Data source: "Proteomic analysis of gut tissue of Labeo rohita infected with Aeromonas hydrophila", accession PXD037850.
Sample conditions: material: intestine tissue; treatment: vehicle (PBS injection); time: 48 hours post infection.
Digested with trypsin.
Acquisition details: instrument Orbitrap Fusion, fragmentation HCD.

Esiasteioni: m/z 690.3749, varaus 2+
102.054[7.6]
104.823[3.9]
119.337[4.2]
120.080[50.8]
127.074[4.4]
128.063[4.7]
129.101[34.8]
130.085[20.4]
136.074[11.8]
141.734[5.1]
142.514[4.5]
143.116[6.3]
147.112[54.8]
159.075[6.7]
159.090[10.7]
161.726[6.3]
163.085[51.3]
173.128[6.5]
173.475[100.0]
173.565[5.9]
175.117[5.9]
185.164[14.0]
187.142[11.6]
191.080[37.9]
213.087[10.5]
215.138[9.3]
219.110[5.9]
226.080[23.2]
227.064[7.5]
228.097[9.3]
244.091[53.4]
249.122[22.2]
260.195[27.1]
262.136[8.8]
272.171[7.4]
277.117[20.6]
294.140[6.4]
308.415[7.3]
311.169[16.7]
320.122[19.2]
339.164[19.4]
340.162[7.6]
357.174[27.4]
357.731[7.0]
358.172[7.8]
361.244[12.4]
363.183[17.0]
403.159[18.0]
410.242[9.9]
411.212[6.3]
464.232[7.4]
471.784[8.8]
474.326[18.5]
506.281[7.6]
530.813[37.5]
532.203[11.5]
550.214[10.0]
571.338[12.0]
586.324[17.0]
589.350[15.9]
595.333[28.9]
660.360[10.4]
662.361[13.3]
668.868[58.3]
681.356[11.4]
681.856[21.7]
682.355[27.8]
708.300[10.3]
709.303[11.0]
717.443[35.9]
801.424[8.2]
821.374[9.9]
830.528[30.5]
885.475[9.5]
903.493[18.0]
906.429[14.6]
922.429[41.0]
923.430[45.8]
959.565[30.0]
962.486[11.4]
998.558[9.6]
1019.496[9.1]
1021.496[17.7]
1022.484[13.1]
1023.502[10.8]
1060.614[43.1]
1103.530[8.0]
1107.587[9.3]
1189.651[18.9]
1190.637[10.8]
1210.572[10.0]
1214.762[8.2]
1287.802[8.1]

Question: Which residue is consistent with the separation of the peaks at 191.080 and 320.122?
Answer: The peaks are 129.042 apart, matching glutamate (E) with residue mass 129.043.

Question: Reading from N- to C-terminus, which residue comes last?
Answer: K, lysine.

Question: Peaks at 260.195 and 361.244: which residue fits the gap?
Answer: The interval measures 101.049 and matches threonine (T), residue mass 101.048.

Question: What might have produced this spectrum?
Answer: (+43.01)-FETELKDITLK
ID confidence: 0.90

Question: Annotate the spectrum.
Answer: 147.11 is y1 | 260.20 is y2 | 361.24 is y3 | 474.33 is y4 | 589.35 is y5 | 717.44 is y6 | 830.53 is y7 | 959.57 is y8 | 1060.61 is y9 | 530.81 is y9++ | 1189.65 is y10 | 595.33 is y10++ | 191.08 is b1 | 320.12 is b2 | 550.21 is b4 | 1019.50 is b8 | 129.10 is y1-H2O | 130.09 is y1-NH3 | 571.34 is y5-H2O | 586.32 is y10-H2O++ | 403.16 is b3-H2O | 532.20 is b4-H2O | 163.09 is a1 | 681.86 is parent-NH3++ | 187.14 is internal-IT-CO | 215.14 is internal-IT | 102.05 is immonium E | 120.08 is immonium F | 682.36 is parent-NH3++ 13C

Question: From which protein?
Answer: Myosin-11-like isoform X1 (ROHU_015601, A0A498NNZ3), residues 747 to 757.